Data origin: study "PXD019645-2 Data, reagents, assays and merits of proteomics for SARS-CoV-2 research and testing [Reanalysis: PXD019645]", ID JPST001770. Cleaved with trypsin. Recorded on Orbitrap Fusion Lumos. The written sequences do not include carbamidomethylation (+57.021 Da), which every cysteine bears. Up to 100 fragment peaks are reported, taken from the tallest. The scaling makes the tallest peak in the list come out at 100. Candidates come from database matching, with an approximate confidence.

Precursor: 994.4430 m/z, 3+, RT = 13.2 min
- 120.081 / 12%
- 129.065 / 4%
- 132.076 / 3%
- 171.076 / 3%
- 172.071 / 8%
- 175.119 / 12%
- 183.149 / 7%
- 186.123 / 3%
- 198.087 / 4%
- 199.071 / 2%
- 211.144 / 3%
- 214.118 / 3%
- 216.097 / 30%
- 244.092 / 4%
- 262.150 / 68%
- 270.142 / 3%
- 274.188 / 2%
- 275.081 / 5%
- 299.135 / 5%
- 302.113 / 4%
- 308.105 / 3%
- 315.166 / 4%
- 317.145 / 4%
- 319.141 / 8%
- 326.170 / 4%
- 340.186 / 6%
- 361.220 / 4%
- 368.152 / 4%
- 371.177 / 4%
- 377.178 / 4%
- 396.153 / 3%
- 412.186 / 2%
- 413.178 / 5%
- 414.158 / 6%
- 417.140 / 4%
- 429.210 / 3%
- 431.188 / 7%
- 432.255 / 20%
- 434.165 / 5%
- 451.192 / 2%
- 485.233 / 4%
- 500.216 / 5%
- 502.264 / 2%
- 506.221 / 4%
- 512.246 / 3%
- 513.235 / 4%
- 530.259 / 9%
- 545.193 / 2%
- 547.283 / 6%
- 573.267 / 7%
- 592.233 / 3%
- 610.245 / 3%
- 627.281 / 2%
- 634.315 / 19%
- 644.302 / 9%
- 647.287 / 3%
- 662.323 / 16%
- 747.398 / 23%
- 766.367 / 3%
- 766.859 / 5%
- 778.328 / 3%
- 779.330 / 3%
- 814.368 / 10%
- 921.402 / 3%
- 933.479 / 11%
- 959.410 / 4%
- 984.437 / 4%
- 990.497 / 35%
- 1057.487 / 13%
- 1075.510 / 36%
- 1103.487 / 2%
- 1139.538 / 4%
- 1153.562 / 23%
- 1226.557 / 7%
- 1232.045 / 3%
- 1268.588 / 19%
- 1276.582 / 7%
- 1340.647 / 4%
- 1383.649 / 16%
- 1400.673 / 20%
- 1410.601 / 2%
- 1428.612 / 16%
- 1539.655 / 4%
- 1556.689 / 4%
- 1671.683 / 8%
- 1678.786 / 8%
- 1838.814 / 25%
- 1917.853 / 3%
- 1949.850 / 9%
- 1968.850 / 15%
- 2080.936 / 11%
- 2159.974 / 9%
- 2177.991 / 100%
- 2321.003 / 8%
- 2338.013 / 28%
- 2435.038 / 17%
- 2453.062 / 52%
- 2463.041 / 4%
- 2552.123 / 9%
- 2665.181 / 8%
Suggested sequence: TNTNVNCPIECFMPLDVQADREDSR [0.99]
Mods: only the fixed ones; Elemental formula: C121H193N37O45S3; Precursor error: -1.4 ppm; Explained intensity: 57%; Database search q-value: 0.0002; Precursor neutral mass: 2980.307 Da; Order not shown by the fragments: T1-N2, P14-D16, V17-D20
Annotated peaks: 120.081 -> F immonium, 175.119 -> y1, 183.149 -> internal PI-28, 186.123 -> internal NV-28, 198.087 -> b2-18, 199.071 -> b2-17, 211.144 -> internal PI, 214.118 -> internal NV, 216.097 -> b2, 262.150 -> y2, 275.081 -> internal NC, 299.135 -> b3-18, 308.105 -> internal CF, 315.166 -> internal TNV, 317.145 -> b3, 326.170 -> internal PLD, 340.186 -> internal PIE, 371.177 -> internal CPI, 377.178 -> y3, 413.178 -> b4-18, 414.158 -> b4-17, 429.210 -> internal NTNV, 431.188 -> b4, 500.216 -> internal CPIE, 502.264 -> a5, 506.221 -> y4, 512.246 -> b5-18, 513.235 -> b5-17, 530.259 -> b5, 644.302 -> b6, 647.287 -> internal PIECF, 662.323 -> y5, 766.367 -> y13^2, 778.328 -> internal PIECFM, 959.410 -> y8-17, 984.437 -> y16^2, 1075.510 -> y9, 1383.649 -> y12-17, 1400.673 -> y12, 1678.786 -> y14, 1838.814 -> y15, 1949.850 -> y16-18, 2080.936 -> y17, 2159.974 -> y18-18, 2177.991 -> y18, 2321.003 -> y19-17, 2338.013 -> y19, 2435.038 -> y20-17, 2665.181 -> y22